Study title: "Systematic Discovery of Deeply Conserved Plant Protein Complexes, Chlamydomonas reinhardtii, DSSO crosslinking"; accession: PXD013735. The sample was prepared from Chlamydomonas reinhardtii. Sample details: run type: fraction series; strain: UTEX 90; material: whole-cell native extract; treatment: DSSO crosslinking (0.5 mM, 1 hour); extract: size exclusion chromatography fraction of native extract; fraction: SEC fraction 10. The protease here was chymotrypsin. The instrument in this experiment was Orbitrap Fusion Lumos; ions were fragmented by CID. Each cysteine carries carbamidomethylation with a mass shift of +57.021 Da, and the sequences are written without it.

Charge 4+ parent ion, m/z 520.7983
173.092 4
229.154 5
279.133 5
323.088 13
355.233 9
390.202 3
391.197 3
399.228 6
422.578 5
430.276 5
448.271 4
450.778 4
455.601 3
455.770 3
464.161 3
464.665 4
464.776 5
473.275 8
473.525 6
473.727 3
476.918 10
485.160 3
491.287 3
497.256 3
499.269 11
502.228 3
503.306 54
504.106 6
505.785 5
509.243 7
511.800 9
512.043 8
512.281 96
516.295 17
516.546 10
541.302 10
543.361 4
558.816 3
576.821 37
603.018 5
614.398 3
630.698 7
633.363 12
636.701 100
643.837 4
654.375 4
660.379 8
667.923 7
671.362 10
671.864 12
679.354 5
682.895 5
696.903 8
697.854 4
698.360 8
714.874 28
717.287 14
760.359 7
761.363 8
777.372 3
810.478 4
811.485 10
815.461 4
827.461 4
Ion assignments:
173.092: b2
355.233: internal VIAA
399.228: b8-H2O 2+
422.578: y13 3+
448.271: y9 2+
455.601: y14 3+
455.770: b9-H2O 2+
464.776: b9 2+
491.287: b10-H2O 2+
505.785: y10 2+
516.295: prec-H2O 4+
516.546: prec-NH3 4+
541.302: y11 2+
576.821: y12 2+
603.018: y18 3+
633.363: y13 2+
636.701: y19 3+
660.379: y20 3+
682.895: y14 2+
815.461: b8
Sequence: TATNTVKVIAADIAAGKSIVH (prob. 0.90)
PTMs: none | Elemental formula: C91H158N26O29 | Monoisotopic mass: 2079.1688 Da | Cleavages seen: 9 of 20 | Protein: FAS1 domain-containing protein (CHLRE_06g278170v5, A0A2K3DP33) | Neutral mass: 2079.164 Da | Termini: one end was not made by the enzyme